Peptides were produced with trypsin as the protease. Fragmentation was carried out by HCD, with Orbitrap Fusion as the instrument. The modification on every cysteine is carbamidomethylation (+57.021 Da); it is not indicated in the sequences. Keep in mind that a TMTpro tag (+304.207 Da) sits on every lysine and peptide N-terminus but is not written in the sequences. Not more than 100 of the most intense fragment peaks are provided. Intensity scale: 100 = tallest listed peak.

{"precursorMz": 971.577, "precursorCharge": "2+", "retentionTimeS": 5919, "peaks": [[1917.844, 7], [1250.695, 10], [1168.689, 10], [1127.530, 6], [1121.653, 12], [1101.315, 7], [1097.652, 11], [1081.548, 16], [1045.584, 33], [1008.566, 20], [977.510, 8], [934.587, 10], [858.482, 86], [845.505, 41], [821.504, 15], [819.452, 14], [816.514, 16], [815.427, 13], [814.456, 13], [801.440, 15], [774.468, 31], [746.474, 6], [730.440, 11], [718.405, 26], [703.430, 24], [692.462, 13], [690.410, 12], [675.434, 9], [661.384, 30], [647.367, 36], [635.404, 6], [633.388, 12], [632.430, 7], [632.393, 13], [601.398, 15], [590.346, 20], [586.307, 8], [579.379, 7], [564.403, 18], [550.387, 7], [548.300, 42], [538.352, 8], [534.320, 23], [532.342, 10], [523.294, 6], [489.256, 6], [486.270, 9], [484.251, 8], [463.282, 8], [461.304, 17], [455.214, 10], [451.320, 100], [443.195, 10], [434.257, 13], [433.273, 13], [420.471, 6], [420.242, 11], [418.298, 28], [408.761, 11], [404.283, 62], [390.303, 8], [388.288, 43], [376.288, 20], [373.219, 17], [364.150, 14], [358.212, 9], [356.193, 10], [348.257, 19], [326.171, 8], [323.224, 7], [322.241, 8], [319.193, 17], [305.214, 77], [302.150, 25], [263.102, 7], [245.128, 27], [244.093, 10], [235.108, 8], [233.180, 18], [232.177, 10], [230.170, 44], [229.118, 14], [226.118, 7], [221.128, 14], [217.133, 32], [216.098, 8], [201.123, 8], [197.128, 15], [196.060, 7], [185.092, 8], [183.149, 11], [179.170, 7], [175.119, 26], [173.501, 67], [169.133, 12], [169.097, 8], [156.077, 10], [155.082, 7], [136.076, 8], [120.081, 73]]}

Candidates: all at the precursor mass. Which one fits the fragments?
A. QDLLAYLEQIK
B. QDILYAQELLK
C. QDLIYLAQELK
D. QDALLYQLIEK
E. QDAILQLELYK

A, sequence QDLLAYLEQIK.

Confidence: 99%
What each peak is: 136.076 (imm. Y), 305.214 (tag ion), 433.273 (b1), 451.320 (y1), 548.300 (b2), 564.403 (y2), 633.388 (a3), 661.384 (b3), 675.434 (y3-NH3), 692.462 (y3), 746.474 (a4), 774.468 (b4), 821.504 (y4), 845.505 (b5), 934.587 (y5), 1008.566 (b6), 1097.652 (y6), 1121.653 (b7), 1168.689 (y7), 1250.695 (b8)